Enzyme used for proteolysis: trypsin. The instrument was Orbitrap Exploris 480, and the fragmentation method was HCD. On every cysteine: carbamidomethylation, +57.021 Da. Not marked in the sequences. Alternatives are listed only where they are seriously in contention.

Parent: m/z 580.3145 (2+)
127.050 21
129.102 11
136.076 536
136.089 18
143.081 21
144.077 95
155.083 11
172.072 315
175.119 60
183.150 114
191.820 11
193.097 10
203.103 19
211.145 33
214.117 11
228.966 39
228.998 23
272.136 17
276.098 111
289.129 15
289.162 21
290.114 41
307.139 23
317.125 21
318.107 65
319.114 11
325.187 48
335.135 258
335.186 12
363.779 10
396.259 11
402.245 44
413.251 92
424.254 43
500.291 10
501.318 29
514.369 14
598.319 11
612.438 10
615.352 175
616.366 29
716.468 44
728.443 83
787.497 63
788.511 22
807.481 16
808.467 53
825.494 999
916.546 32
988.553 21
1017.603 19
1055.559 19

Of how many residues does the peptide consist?
10 residues.

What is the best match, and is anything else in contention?
1) NGYPINVLNR, high

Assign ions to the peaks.
175.119	y1
289.162	y2
402.245	y3
501.318	y4
615.352	y5
728.443	y6
825.494	y7
413.251	y7++
988.553	y8
172.072	b2
335.135	b3
272.136	y2-NH3
808.467	y7-NH3
317.125	b3-H2O
318.107	b3-NH3
144.077	a2
307.139	a3
183.150	int. PI-CO
211.145	int. PI
214.117	int. NV
325.187	int. PIN
424.254	int. PINV
136.076	imm Y

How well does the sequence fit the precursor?
The calculated m/z comes out at 580.3146, for an error of -0.1 ppm.

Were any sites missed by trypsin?
None were missed.